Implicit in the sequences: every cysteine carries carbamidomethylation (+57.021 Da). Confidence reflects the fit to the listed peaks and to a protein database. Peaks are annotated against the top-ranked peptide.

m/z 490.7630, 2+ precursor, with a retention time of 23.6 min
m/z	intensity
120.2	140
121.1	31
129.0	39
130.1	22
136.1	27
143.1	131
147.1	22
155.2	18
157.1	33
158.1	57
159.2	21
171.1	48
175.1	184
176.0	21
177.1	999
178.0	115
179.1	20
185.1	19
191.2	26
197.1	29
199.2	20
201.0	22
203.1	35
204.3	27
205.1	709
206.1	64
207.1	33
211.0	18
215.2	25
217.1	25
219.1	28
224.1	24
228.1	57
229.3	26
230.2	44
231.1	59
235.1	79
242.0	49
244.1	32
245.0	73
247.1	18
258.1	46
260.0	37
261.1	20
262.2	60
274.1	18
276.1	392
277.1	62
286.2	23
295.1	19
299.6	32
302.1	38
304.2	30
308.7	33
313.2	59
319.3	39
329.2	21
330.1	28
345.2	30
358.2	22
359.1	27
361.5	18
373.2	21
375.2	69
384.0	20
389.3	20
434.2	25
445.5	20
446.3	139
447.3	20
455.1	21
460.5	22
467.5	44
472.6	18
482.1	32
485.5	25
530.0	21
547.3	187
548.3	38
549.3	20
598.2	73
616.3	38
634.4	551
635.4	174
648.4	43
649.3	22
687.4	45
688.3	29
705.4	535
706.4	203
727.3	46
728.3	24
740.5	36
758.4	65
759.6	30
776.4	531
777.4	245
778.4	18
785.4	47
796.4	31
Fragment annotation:
175.1,y1 +R
262.2,y2 +S
375.2,y3 +L
446.3,y4 +A
547.3,y5 +T
634.4,y6 +S
705.4,y7 +A
776.4,y8 +A
205.1,b2 +GF
276.1,b3 +A
434.2,b5 +AS
157.1,y1-H2O
158.1,y1-NH3
244.1,y2-H2O
358.2,y3-NH3
687.4,y7-H2O
758.4,y8-H2O
258.1,b3-H2O
329.2,b4-H2O
177.1,a2
120.2,Imm-F
447.3,y4 13C
548.3,y5 13C
635.4,y6 13C
706.4,y7 13C
759.6,y8-H2O 13C
777.4,y8 13C
Match: GFAASTALSR (confidence 0.99)
Modified residues: none; Monoisotopic mass: 979.5087 Da; Explained intensity: 69%; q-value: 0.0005; Precursor neutral mass: 979.511 Da; Stretches of unproven order: G1-F2

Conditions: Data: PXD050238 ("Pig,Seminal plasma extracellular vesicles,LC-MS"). Organism of origin: Sus scrofa domesticus. Experimental condition: strain: Yorkshire; material: seminal plasma extracellular vesicles; extract: ultracentrifugation-isolated vesicles, urea lysis, FASP trypsin digest. For digestion, trypsin was used. Mass spectrometer Orbitrap Fusion, fragmentation HCD. Expect fragment mass errors of up to 0.5 m/z.